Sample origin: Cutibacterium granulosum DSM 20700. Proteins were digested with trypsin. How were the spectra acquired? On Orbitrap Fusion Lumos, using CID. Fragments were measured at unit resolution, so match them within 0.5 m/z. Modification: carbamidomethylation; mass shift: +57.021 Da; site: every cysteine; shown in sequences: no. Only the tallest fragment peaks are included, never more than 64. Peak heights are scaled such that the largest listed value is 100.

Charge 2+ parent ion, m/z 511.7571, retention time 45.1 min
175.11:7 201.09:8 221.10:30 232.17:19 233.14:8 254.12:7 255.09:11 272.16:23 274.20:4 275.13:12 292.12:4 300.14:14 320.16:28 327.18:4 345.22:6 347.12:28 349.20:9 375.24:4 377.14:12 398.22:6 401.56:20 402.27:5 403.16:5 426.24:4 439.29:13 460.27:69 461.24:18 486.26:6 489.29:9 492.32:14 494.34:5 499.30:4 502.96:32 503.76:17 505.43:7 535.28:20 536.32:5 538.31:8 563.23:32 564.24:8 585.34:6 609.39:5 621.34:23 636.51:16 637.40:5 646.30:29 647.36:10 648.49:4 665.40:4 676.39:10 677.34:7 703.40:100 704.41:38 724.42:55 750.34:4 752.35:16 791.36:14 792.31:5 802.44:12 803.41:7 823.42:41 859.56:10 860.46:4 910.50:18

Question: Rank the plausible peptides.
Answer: YGVGWIDGR, probability 99%

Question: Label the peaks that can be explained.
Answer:
m/z 175.11: y1
m/z 221.10: b2
m/z 232.17: y2
m/z 292.12: a3
m/z 320.16: b3
m/z 347.12: y3
m/z 349.20: a4
m/z 377.14: b4
m/z 460.27: y4
m/z 461.24: y4+i
m/z 502.96: precursor-18(2+)
m/z 535.28: a5
m/z 563.23: b5
m/z 564.24: b5+i
m/z 646.30: y5
m/z 647.36: y5+i
m/z 676.39: b6
m/z 703.40: y6
m/z 704.41: y6+i
m/z 791.36: b7
m/z 792.31: b7+i
m/z 802.44: y7
m/z 803.41: y7+i
m/z 859.56: y8
m/z 860.46: y8+i

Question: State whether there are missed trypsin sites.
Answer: No, none.

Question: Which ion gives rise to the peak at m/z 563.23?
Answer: The annotation at m/z 563.23 is b5, which stands for the first 5 residues (YGVGW), charge 1+.

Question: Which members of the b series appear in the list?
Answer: b2, b3, b4, b5, b6 and b7.

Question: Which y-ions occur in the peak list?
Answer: y1, y2, y3, y4, y5, y6, y7 and y8.